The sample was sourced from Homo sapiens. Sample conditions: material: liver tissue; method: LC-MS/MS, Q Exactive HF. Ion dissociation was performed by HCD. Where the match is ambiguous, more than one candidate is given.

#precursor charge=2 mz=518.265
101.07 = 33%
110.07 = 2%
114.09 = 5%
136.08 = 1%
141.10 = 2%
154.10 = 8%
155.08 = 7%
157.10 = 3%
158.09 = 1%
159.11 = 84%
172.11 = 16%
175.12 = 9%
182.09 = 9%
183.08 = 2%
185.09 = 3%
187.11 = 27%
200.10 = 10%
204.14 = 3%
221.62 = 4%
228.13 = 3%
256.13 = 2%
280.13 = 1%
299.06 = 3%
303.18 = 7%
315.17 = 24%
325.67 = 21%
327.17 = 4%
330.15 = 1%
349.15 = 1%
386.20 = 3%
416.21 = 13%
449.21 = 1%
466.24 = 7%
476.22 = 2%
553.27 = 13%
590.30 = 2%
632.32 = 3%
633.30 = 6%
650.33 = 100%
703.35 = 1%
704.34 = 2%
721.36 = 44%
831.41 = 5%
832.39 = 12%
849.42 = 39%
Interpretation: SVQAPSYGAR (0.99)
Molecular formula: C44H70N14O15
Backbone bonds with an ion: 7 of 9
Observed mass: 1034.515 Da
Fragment matches: 101.07 [imm(Q)]; 136.08 [imm(Y)]; 157.10 [int. PS-CO]; 158.09 [y1-NH3]; 159.11 [a2]; 172.11 [int. QA-CO]; 175.12 [y1]; 185.09 [int. PS]; 187.11 [b2]; 200.10 [int. QA]; 228.13 [int. VQ]; 256.13 [int. APS]; 303.18 [y3]; 315.17 [b3]; 325.67 [y6++]; 386.20 [b4]; 416.21 [y8-H2O++]; 449.21 [y4-NH3]; 466.24 [y4]; 476.22 [int. PSYGA]; 553.27 [y5]; 632.32 [y6-H2O]; 633.30 [y6-NH3]; 650.33 [y6]; 703.35 [y7-H2O]; 704.34 [y7-NH3]; 721.36 [y7]; 831.41 [y8-H2O]; 832.39 [y8-NH3]; 849.42 [y8]